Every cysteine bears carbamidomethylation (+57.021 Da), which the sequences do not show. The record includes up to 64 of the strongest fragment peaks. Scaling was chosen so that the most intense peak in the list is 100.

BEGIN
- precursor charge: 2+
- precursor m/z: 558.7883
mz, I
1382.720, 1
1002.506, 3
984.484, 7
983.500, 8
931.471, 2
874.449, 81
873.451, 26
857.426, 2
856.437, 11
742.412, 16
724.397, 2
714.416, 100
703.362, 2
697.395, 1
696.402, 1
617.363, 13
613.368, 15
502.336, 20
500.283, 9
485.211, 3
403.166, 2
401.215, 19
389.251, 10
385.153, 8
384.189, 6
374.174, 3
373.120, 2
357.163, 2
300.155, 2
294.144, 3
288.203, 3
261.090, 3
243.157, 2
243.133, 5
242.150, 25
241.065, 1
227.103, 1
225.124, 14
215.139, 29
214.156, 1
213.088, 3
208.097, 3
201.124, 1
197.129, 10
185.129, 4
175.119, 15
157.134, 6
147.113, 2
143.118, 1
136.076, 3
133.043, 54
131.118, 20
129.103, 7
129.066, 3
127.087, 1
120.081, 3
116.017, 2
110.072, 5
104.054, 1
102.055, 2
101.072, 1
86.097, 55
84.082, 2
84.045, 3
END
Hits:
  EICPDLTLR 99%
Elemental formula: C47H81N13O16S; Monoisotopic mass: 1115.5645 Da; Cleavages seen: 7 of 8; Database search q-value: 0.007; Measured neutral mass: 1115.562 Da; Stretches of unproven order: E1-I2
Peaks accounted for: {"175.12": "y(1)", "288.20": "y(2)", "389.25": "y(3)", "502.34": "y(4)", "617.36": "y(5)", "714.42": "y(6)", "874.45": "y(7)", "243.13": "b(2)", "403.17": "b(3)", "243.16": "y(4)-NH3²⁺", "696.40": "y(6)-H2O", "697.40": "y(6)-NH3", "856.44": "y(7)-H2O", "857.43": "y(7)-NH3", "225.12": "b(2)-H2O", "385.15": "b(3)-H2O", "102.06": "a(1)", "215.14": "a(2)", "213.09": "int PD", "373.12": "int CPD", "84.05": "imm. E-H2O", "86.10": "imm. L/I", "133.04": "imm. C(cam)"}

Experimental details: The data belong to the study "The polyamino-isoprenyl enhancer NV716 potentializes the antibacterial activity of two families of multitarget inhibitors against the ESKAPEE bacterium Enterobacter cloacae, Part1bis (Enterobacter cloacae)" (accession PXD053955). The sample derives from Enterobacter cloacae. The sample: strain: ATCC 23355; material: cell lysate; extract: streptavidin enrichment of click-labelled proteins. Digestion protease: trypsin. MS used: Q Exactive Plus. Fragments with a clear isotope pattern were recalculated as singly charged ions.